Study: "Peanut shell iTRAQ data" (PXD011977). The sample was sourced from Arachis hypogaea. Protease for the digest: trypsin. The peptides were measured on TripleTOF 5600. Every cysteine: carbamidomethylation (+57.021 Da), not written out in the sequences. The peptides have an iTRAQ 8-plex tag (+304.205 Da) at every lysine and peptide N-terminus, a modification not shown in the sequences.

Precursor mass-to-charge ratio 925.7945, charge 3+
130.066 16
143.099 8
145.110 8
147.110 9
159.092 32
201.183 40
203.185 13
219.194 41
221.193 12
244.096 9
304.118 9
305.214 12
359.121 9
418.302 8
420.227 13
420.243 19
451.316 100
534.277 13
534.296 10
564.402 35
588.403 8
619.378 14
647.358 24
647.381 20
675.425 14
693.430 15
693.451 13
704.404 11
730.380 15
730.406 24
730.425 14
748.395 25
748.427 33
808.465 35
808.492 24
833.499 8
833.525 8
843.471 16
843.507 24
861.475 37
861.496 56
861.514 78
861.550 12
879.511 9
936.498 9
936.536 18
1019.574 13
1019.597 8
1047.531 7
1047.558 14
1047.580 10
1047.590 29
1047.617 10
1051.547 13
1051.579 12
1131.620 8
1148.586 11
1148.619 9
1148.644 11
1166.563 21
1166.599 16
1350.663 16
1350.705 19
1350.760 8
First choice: DNLTLWTSDMQDDGADEIK
P(correct): 99%
Modified residues: only the fixed ones | Chemical formula: C104[13C]14H187N29[15N]2O43S | Monoisotopic mass: 2774.3530 Da | Error: +3.1 ppm | Bond coverage: 16 of 18 | Precursor neutral mass: 2774.362 Da
Fragment annotation:
Imm-W: 159.092
tag ion: 305.214
internal QDD: 359.121
b1: 420.243
y1: 451.316
b2: 534.277
y2: 564.402
a3: 619.378
b3: 647.358
y3-H2O: 675.425
y3: 693.451
b4-H2O: 730.406
b4: 748.427
y4: 808.465
a5: 833.499
b5: 861.496
y5: 879.511
y6: 936.536
b6: 1047.580
y7: 1051.547
b7-NH3: 1131.620
y8-H2O: 1148.586
b7: 1148.619
y8: 1166.599
b9: 1350.705